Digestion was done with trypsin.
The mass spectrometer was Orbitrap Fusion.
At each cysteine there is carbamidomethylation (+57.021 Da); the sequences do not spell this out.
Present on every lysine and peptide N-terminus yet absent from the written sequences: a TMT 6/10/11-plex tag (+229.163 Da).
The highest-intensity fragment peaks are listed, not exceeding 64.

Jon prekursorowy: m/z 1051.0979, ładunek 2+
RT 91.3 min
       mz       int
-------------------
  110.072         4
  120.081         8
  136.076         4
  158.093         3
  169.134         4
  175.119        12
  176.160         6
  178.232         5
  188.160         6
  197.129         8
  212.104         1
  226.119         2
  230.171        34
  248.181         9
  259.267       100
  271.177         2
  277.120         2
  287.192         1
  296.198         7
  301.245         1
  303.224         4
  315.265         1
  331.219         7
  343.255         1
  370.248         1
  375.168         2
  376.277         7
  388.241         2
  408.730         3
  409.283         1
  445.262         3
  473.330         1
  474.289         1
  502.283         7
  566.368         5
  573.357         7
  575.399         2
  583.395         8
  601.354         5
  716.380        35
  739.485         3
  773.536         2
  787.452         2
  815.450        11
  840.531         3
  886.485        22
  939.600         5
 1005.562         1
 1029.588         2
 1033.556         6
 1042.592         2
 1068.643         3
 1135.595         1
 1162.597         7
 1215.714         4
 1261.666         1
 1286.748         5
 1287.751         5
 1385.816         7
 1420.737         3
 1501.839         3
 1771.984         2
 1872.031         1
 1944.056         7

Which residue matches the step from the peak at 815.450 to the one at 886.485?
They sit 71.035 apart, and that matches alanine (A) (residue mass 71.037).

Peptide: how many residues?
It contains 19 residues.

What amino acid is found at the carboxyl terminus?
Arginine (R)

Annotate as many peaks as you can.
{"175.119": "y1 +R", "583.395": "y5", "739.485": "y7 +GV", "840.531": "y8 +T", "939.600": "y9 +V", "1068.643": "y10 +E", "1215.714": "y11 +F", "1286.748": "y12 +A", "1385.816": "y13 +V", "331.219": "b1 +T", "388.241": "b2 +G", "445.262": "b3 +G", "502.283": "b4 +G", "601.354": "b5 +V", "716.380": "b6 +D", "815.450": "b7 +V", "886.485": "b8 +A", "1033.556": "b9 +F", "1162.597": "b10 +E", "1261.666": "b11 +V", "158.093": "y1-17", "271.177": "y2-17", "370.248": "y3-17", "566.368": "y5-17", "303.224": "a1", "474.289": "a4", "573.357": "a5", "787.452": "a7", "1005.562": "a9", "1042.592": "precursor-17^2", "169.134": "VP-28 internal", "197.129": "VP internal", "277.120": "FE internal", "296.198": "VPV internal", "409.283": "PVVL internal", "120.081": "immonium F", "230.171": "tag ion", "1287.751": "y12 isotope"}

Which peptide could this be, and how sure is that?
TGGGVDVAFEVTGVPVVLR (prob. 99%)

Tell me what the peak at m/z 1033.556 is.
Ion b9 is the peak at m/z 1033.556: the first 9 residues (TGGGVDVAF), charge 1+.

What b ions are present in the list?
b1, b2, b3, b4, b5, b6, b7, b8, b9, b10 and b11.

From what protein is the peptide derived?
(R,R)-butanediol dehydrogenase (bdhA, O34788), residues 233 to 251.

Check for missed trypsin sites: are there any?
None.